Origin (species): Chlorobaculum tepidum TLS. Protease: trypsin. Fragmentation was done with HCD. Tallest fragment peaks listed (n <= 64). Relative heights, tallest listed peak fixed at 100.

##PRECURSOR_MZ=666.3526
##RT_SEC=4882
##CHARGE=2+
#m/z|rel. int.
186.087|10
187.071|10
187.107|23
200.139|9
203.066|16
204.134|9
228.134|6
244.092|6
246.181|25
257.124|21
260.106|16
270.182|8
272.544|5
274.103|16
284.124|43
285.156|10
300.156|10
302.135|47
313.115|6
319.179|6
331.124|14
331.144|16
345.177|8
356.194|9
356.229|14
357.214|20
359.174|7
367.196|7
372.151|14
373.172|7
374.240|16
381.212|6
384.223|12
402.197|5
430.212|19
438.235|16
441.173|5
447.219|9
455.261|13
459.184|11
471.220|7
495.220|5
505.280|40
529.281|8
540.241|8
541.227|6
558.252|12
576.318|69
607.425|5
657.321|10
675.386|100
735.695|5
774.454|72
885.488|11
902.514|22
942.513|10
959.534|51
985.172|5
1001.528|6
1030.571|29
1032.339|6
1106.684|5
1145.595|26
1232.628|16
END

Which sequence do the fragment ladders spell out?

The precursor sits at m/z 666.3526 with charge 2+, so the neutral mass is 1330.691 Da.

Series: y; read from: C-terminus; start: water plus a proton (19.018):
y2 246.181: +227.163 = a gap consistent with K + V
y3 374.240: +128.059 = Q
y4 505.280: +131.040 = M
y5 576.318: +71.038 = A
y6 675.386: +99.068 = V
y7 774.454: +99.068 = V
y8 902.514: +128.060 = Q
y9 959.534: +57.020 = G
y10 1030.571: +71.037 = A
y11 1145.595: +115.024 = D
y12 1232.628: +87.033 = S
From the last y ion up to MH+: 99.07 = V

Starting from a proton (1.007), the b series reads from the N-terminus:
b2 187.107: +186.100 = a gap consistent with S + V
b3 302.135: +115.028 = D
b4 373.172: +71.037 = A
b6 558.252: +185.080 = a gap consistent with A + N, or G + Q
b7 657.321: +99.069 = V

Result: VSDAGQVVAMQ<227.163>, incomplete where a mass is shown.

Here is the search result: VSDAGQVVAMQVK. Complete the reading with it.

227.163: VK, 227.163 by calculation
The peptide's calculated mass is 1330.691 Da.

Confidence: 0.99
What each peak is: {"246.181": "y2", "374.240": "y3", "505.280": "y4", "576.318": "y5", "675.386": "y6", "774.454": "y7", "902.514": "y8", "959.534": "y9", "1030.571": "y10", "1145.595": "y11", "1232.628": "y12", "187.107": "b2", "302.135": "b3", "373.172": "b4", "558.252": "b6", "657.321": "b7", "356.229": "y3-H2O", "357.214": "y3-NH3", "885.488": "y8-NH3", "942.513": "y9-NH3", "284.124": "b3-H2O", "540.241": "b6-H2O", "541.227": "b6-NH3", "345.177": "a4", "186.087": "int(GQ)", "187.071": "int(DA)", "200.139": "int(QV-CO)", "203.066": "int(SD)", "228.134": "int(QV)", "244.092": "int(DAG)", "257.124": "int(AGQ)", "260.106": "int(MQ)", "270.182": "int(VVA)", "274.103": "int(SDA)", "285.156": "int(GQV)", "331.124": "int(SDAG)", "331.144": "int(AMQ)", "356.194": "int(AGQV)", "359.174": "int(MQV)", "372.151": "int(DAGQ)", "384.223": "int(GQVV)", "430.212": "int(VAMQ)"}